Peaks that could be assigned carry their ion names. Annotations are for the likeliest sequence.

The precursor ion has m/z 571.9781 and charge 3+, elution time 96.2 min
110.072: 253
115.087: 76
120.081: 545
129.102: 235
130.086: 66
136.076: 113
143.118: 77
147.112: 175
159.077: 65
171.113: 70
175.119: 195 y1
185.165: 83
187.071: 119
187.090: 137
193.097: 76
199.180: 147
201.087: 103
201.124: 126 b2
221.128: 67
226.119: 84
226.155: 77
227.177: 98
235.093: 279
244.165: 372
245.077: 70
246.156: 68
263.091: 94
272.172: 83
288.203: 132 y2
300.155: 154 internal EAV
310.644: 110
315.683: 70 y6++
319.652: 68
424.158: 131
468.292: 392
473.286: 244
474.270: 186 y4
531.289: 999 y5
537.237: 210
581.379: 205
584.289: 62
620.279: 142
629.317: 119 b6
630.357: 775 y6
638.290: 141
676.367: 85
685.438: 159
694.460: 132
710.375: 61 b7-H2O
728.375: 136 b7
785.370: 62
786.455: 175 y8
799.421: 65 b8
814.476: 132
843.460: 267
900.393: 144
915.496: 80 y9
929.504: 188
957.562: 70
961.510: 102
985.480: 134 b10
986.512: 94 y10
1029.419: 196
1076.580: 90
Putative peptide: LSVEEAVAEGVVGGEIR
Reliability: highly likely, 90%
Chemical formula: C73H124N20O27 | Calculated mass: 1712.8945 Da | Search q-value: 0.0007 | Species: Rattus norvegicus | Neutral mass: 1712.912 Da | Order not shown by the fragments: L1-S2, V3-A6, G14-E15

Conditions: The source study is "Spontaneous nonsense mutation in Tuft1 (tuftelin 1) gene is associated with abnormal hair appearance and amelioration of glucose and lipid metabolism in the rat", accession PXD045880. The sample was prepared from Rattus norvegicus. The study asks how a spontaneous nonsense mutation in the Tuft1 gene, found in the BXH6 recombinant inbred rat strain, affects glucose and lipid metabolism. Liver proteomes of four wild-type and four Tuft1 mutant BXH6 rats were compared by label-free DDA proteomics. Sample details: strain: BXH6 recombinant inbred; material: liver; genotype: Tuft1 nonsense mutant. Protease for the digest: trypsin. Precursors were fragmented using HCD; instrument: Orbitrap Exploris 480.